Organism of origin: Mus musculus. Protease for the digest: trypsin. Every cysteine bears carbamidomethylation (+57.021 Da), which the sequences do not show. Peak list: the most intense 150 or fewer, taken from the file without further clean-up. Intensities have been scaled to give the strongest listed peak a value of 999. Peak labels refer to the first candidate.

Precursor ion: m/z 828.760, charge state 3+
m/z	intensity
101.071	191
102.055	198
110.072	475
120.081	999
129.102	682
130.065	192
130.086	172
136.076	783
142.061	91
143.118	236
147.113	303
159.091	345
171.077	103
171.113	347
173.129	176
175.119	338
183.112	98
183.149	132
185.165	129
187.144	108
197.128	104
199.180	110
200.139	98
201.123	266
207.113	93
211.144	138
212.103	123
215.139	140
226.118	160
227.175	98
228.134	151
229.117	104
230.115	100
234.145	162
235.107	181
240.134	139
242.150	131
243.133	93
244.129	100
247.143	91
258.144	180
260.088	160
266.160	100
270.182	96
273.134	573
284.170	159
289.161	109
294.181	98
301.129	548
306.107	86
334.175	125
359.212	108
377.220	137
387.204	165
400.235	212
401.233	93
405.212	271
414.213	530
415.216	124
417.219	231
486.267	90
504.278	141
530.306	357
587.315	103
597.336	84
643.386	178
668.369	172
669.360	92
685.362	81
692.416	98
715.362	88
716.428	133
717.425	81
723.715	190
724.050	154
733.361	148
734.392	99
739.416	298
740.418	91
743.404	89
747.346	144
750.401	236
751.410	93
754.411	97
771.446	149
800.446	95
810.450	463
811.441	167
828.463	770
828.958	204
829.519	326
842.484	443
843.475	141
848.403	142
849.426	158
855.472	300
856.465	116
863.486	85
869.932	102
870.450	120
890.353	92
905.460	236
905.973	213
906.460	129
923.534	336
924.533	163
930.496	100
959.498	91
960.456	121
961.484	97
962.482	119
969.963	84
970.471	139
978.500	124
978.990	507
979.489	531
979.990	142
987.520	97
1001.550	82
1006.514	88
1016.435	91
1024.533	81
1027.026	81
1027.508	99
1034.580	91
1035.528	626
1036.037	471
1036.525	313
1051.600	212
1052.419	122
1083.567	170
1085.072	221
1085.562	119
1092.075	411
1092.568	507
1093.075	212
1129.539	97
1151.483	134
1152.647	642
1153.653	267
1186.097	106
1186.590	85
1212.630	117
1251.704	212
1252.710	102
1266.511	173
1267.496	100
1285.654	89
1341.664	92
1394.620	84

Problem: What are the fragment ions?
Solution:
m/z 102.055: immonium E
m/z 120.081: immonium F
m/z 136.076: immonium Y
m/z 173.129: a2
m/z 175.119: y1
m/z 183.112: b2-H2O
m/z 201.123: b2
m/z 692.416: y5
m/z 723.715: y17³⁺
m/z 724.050: y17³⁺ M+1
m/z 849.426: y13²⁺
m/z 855.472: y6
m/z 905.973: y14²⁺
m/z 1083.567: y8
m/z 1085.072: y17²⁺
m/z 1186.097: y19²⁺
m/z 1186.590: y19²⁺ M+1
m/z 1212.630: y9
m/z 1341.664: y10

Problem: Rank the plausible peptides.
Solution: ISDPNFIKDLEEDLYELFKR
Match probability: 99%
Next best: none close